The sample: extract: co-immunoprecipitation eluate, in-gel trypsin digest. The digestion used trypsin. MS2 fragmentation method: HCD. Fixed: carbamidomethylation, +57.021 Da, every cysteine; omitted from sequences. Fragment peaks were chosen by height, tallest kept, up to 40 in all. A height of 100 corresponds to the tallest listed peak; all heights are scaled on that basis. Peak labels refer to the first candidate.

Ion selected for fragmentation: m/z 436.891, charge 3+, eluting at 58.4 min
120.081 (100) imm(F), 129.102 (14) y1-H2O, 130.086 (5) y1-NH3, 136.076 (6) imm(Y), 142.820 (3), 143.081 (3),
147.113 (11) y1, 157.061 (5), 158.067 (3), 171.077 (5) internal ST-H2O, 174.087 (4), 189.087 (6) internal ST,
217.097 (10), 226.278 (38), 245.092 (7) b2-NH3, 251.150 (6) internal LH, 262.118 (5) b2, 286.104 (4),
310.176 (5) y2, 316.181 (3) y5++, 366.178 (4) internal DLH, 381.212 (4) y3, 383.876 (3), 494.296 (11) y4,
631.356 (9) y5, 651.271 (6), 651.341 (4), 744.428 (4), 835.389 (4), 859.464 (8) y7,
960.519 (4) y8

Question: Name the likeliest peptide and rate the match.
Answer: FNSTDLHIAYK [near certain]

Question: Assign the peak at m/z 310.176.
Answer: What appears at m/z 310.176 is y2, namely the last 2 residues (YK), charge 1+.

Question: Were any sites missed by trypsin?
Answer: None present.

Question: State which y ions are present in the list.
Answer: y1, y2, y3, y4, y5, y7 and y8.

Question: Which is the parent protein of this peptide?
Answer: magnesium chelatase (CHLRE_07g325500v5, A8I7P5, Chlamydomonas reinhardtii), residues 578 to 588 (other genes whose proteins hold it: 1).